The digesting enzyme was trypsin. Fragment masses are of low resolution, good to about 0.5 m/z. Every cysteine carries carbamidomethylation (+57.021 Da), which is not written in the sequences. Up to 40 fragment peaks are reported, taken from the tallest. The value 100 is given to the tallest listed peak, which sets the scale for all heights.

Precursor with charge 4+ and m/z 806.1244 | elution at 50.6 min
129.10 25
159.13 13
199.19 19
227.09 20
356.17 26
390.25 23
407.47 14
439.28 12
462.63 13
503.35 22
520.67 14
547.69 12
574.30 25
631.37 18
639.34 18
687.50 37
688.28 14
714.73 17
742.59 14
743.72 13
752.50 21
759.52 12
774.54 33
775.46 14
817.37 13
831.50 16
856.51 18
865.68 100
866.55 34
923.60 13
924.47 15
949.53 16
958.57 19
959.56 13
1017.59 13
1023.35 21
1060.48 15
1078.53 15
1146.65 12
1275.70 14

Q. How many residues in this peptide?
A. A total of 29 residues.

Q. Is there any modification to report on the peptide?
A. No, nothing to report.

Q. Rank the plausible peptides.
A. KGSTEALSGCSVEADPEEVEEEEKQISQR, probability 99%

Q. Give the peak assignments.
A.
865.68  y14²⁺
687.50  b7
774.54  b8
356.17  b4-H2O
574.30  b6
390.25  y3
503.35  y4
752.50  y12²⁺
1023.35  y17²⁺
958.57  y16²⁺
639.34  y16³⁺
631.37  y5
856.51  y14-H2O²⁺
831.50  b9
949.53  y16-H2O²⁺
924.47  b18²⁺
1078.53  b11
1060.48  b11-H2O
775.46  b8 isotope
1275.70  y10
1017.59  y8
1146.65  y9
759.52  y6

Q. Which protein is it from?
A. Biorientation of chromosomes in cell division protein 1-like 1 (Bod1l, E9Q6J5), residues 2679 to 2707.

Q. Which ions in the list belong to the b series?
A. b6, b7, b8, b9, b11 and b18.

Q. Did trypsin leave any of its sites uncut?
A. 2, after K1 and K24.